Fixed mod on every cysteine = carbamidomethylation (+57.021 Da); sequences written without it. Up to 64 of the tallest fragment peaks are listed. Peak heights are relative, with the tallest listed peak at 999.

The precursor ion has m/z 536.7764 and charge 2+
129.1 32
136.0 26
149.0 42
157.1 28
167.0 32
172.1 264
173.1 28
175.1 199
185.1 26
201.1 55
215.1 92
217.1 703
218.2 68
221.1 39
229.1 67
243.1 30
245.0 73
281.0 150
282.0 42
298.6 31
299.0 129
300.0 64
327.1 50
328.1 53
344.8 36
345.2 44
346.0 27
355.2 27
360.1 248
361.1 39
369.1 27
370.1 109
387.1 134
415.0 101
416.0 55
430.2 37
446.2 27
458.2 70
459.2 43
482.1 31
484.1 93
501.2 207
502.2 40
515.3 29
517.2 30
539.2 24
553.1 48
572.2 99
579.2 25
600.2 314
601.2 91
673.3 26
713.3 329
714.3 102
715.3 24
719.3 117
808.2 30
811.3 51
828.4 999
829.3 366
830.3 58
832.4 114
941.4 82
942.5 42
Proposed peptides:
* MIDLVNPDR (confidence 99%)
Calculated mass: 1071.5383 Da
Precursor mass error: -0.0 ppm
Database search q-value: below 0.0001
Protein: Adenylosuccinate synthetase (purA, Q10ZD0)
Location: 147-155
Order not shown by the fragments: P7-D8
Explained peaks: {"157.1": "y1-H2O", "175.1": "y1", "217.1": "a2", "245.0": "b2", "360.1": "b3", "361.1": "b3 isotope", "369.1": "y3-H2O", "370.1": "y3-NH3", "387.1": "y3", "484.1": "y4-NH3", "501.2": "y4", "502.2": "y4 isotope", "572.2": "b5", "600.2": "y5", "601.2": "y5 isotope", "713.3": "y6", "714.3": "y6 isotope", "811.3": "y7-NH3", "828.4": "y7", "829.3": "y7 isotope", "941.4": "y8", "942.5": "y8 isotope"}

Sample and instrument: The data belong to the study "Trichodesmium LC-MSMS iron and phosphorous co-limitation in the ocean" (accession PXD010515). Species sampled: Trichodesmium erythraeum IMS101. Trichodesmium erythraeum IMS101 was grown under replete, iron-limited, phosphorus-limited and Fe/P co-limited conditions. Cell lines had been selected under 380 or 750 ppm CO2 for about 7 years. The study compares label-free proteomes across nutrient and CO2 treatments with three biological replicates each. The protein sample was treated with trypsin for digestion. Data acquired on Orbitrap Fusion. MS2 resolution: low (0.5 m/z tolerance).